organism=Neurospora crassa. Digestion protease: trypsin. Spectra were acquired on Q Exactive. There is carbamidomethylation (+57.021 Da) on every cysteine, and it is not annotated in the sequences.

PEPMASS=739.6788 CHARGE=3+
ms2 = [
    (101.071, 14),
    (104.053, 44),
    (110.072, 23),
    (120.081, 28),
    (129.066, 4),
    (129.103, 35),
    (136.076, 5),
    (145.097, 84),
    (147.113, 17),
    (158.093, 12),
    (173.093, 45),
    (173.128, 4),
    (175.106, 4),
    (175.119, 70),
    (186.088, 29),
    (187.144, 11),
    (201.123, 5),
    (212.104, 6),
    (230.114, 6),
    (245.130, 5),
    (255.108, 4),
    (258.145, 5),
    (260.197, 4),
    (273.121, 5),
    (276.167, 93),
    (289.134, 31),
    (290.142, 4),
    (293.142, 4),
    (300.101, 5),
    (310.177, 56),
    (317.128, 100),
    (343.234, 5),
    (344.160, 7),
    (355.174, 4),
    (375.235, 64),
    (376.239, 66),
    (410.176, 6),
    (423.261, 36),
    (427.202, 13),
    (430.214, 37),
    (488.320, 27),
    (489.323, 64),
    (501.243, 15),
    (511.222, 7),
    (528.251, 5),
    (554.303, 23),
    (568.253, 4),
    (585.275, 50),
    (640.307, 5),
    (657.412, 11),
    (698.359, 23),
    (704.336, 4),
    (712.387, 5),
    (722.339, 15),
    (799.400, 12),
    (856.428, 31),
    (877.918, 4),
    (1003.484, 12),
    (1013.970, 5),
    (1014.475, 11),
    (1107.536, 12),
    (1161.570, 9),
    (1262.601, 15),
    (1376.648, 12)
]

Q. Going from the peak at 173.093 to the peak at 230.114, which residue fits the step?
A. The peaks are 57.021 apart, matching glycine (G) with residue mass 57.021.

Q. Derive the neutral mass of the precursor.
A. Neutral mass: 2216.015 Da; formula: (m/z − 1.00728) × 3.

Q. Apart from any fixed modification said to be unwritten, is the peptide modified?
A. No modification to report.

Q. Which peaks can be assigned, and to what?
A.
y1 +R	175.119
y2 +D	290.142
y3 +H	427.202
y4 +T	528.251
y5 +G	585.275
y5 2+	293.142
y6 +I	698.359
y7 +T	799.400
y8 +G	856.428
y9 +F	1003.484
y11 +GT	1161.570
y12 +T	1262.601
y13 +N	1376.648
b2 +TA	173.093
b3 +G	230.114
b4 +N	344.160
y1-NH3	158.093
y2-NH3	273.121
y3-NH3	410.176
y4-NH3	511.222
y5-NH3	568.253
y17-H2O 2+	877.918
y20-H2O 2+	1013.970
y20-NH3 2+	1014.475
b3-H2O	212.104
a2	145.097
Imm-H	110.072
Imm-F	120.081

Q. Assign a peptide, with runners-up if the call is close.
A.
  TAGNTTGTHNTGTFGTIGTHDR	high, 99%

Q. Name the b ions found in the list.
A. b2, b3 and b4.